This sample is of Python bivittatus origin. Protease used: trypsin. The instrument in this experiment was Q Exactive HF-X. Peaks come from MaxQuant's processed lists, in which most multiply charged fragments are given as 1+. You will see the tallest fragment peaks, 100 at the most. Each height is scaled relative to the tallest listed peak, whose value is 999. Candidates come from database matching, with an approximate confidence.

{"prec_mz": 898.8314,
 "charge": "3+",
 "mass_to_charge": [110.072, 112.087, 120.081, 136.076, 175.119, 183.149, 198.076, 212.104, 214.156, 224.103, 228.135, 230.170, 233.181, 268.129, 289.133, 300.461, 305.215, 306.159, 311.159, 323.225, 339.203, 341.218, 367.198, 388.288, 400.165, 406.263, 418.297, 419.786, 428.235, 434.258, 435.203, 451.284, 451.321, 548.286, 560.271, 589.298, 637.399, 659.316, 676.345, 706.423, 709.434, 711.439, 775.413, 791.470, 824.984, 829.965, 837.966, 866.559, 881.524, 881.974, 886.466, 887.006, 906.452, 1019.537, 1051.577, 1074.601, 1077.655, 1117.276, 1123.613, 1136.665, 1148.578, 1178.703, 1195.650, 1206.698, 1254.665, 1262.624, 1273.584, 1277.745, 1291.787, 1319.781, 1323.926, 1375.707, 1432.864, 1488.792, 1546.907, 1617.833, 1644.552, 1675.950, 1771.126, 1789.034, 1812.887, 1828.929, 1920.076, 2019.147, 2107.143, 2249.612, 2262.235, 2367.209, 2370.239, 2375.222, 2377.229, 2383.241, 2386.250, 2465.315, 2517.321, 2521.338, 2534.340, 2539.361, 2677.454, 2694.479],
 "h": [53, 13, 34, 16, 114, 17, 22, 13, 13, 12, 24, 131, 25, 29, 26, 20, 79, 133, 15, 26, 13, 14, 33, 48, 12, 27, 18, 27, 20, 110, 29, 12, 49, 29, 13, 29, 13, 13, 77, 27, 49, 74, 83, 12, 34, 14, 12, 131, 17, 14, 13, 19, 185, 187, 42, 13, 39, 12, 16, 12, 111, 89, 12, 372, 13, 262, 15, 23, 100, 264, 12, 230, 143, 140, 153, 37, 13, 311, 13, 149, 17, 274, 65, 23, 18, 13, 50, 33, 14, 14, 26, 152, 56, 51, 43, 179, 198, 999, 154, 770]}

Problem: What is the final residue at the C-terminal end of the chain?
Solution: The residue is arginine (R).

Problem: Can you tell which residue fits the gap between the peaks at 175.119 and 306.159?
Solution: The match is methionine (M): gap 131.040, residue mass 131.040.

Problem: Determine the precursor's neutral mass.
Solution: 2693.472 Da, from (m/z − 1.00728) × 3.

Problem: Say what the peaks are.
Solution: 175.119: y1+, 306.159: y2+, 435.203: y3+, 548.286: y4+, 676.345: y5+, 775.413: y6+, 906.452: y7+, 1019.537: y8+, 1148.578: y9+, 1262.624: y10+, 1375.707: y11+, 1488.792: y12+, 1617.833: y13+, 1828.929: y15+, 434.258: b1+, 866.559: b2+, 1077.655: b4+, 1206.698: b5+, 1319.781: b6+, 1432.864: b7+, 1546.907: b8+, 1675.950: b9+, 1789.034: b10+, 1920.076: b11+, 2019.147: b12+, 289.133: y2-NH3+, 659.316: y5-NH3+, 829.965: b9-NH3++, 406.263: a1+, 1178.703: a5+, 1291.787: a6+, 2694.479: prec+, 212.104: internal PN, 228.135: internal LN, 341.218: internal LLN, 112.087: immonium R-NH3, 305.215: whole tag

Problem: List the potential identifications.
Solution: (+304.21)-EK(+304.21)PNELLNELMVQLEMR [almost certain, 99%]

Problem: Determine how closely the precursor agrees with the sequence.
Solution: Calculated m/z 898.8320 implies an error of -0.7 ppm.

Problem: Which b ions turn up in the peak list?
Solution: b1, b2, b4, b5, b6, b7, b8, b9, b10, b11 and b12.

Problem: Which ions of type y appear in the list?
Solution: y1, y2, y3, y4, y5, y6, y7, y8, y9, y10, y11, y12, y13 and y15.

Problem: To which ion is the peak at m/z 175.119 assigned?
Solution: The peak at m/z 175.119 is y1+: the last residue (R), charge 1+.